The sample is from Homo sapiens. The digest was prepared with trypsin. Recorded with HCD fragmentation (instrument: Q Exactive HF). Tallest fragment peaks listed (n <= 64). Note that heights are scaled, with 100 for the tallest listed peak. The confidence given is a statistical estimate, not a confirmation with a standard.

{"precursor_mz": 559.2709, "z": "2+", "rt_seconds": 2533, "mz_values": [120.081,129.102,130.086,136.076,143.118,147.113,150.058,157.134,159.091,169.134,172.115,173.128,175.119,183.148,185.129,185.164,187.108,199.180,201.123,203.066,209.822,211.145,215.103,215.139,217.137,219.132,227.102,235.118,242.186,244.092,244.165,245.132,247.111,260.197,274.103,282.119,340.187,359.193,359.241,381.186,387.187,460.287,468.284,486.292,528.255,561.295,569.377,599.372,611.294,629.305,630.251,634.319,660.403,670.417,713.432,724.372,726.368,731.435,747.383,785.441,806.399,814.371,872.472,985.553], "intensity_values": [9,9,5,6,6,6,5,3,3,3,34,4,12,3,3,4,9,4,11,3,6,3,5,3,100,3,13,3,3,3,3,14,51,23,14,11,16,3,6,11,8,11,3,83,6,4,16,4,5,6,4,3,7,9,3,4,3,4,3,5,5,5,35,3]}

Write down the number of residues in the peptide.
Residues: 10.

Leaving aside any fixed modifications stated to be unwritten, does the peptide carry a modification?
Nope.

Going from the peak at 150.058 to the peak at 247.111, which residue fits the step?
Peak-to-peak difference 97.053; matches proline (P), residue mass 97.053.

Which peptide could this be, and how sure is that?
SGHVFTIEPM
ID confidence: 0.99

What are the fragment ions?
247.111 (y2), 282.119 (b3), 381.186 (b4), 120.081 (immonium F), 629.305 (b6), 528.255 (b5), 611.294 (b6-H2O), 150.058 (y1), 724.372 (b7-H2O)

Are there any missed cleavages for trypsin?
None.

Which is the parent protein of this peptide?
Methionine aminopeptidase 1 (METAP1, P53582), residues 320 to 329.

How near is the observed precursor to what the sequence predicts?
Expected m/z 559.2710; deviation -0.1 ppm.

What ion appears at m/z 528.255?
You are looking at b5 at m/z 528.255, which corresponds to the first 5 residues (SGHVF), charge 1+.